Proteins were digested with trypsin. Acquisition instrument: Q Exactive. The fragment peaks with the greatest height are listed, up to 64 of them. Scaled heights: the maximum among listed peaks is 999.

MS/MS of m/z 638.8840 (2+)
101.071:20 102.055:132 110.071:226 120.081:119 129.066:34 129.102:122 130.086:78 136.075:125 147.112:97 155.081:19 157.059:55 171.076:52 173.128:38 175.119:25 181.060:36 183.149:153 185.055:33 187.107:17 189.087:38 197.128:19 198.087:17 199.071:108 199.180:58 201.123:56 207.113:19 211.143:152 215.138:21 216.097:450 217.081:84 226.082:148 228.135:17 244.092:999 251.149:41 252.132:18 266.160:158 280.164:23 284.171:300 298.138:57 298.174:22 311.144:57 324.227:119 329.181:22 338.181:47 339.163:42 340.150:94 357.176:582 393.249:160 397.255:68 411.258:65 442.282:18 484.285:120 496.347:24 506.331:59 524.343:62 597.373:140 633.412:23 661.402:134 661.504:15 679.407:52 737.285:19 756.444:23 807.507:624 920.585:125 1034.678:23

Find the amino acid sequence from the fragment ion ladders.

The neutral mass is 1275.753 Da for the 2+ precursor at m/z 638.8840.

y ladder, starting at 19.018 for water plus a proton, read from the C-terminus:
y1 147.112: +128.094 = K
y2 284.171: +137.059 = H
y3 397.255: +113.084 = L/I
y4 484.285: +87.030 = S
y5 597.373: +113.088 = L/I
y7 807.507: +210.134 = possibly L/I + P (order not shown)
y8 920.585: +113.078 = L/I
Spacing between the final y ion and MH+: 356.18 = residues left unassigned

b ladder, read from the N-terminal end, beginning with a proton (1.007):
b2 244.092: +243.085 = possibly D + Q, or E + N, or G + W (order not shown)
b3 357.176: +113.084 = L/I

Together the steps give [243.085]LL[210.134]LSLHK, with each open stretch written as its mass. Read L as L or I.

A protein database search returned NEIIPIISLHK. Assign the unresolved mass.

243.085: NE, 243.086 by calculation
210.134: PI, 210.137 by calculation
Whole peptide: calculated 1275.755 Da, measured 1275.753.

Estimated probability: 0.99
Matched peaks: 102.055 is immonium E; 110.071 is immonium H; 129.102 is y1-18; 130.086 is y1-17; 147.112 is y1; 173.128 is IS-28 internal; 183.149 is IP-28 internal; 201.123 is IS internal; 211.143 is IP internal; 216.097 is a2; 226.082 is b2-18; 244.092 is b2; 251.149 is LH internal; 266.160 is y2-18; 284.171 is y2; 324.227 is IIP internal; 329.181 is a3; 338.181 is SLH internal; 339.163 is b3-18; 340.150 is b3-17; 357.176 is b3; 397.255 is y3; 411.258 is PIIS internal; 484.285 is y4; 524.343 is PIISL internal; 597.373 is y5; 661.402 is PIISLH internal; 807.507 is y7; 920.585 is y8